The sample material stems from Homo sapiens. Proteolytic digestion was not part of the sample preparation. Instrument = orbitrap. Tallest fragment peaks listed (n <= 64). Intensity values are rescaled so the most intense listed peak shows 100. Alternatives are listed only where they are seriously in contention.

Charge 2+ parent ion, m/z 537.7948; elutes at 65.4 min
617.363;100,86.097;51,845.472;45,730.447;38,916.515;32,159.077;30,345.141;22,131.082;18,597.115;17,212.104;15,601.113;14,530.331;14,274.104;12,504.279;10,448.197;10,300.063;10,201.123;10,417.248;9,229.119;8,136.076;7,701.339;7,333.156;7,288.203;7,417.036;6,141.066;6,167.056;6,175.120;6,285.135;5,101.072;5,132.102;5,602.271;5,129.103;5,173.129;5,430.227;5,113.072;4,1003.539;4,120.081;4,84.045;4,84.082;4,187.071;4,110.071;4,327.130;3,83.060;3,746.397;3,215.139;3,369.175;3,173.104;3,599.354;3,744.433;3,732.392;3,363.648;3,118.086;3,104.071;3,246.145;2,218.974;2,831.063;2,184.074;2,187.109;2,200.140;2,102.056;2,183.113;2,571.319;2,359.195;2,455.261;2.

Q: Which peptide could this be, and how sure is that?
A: ASADISLERL
Reliability: very high, 99%

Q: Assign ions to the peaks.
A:
84.045 → imm. E-H2O
86.097 → imm. L/I
102.056 → imm. E
131.082 → a_2
132.102 → y_1
141.066 → b_2-H2O
159.077 → b_2
173.129 → int(IS-CO)
183.113 → int(IS-H2O)
187.071 → int(AD)
201.123 → int(IS)
212.104 → b_3-H2O
229.119 → int(DI)
274.104 → int(SAD)
288.203 → y_2
327.130 → b_4-H2O
345.141 → b_4
417.248 → y_3
530.331 → y_4
599.354 → y_5-H2O
617.363 → y_5
730.447 → y_6
845.472 → y_7
916.515 → y_8
1003.539 → y_9

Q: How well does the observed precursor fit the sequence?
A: Error +3.1 ppm vs. calculated m/z 537.7931.

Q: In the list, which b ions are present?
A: b2 and b4.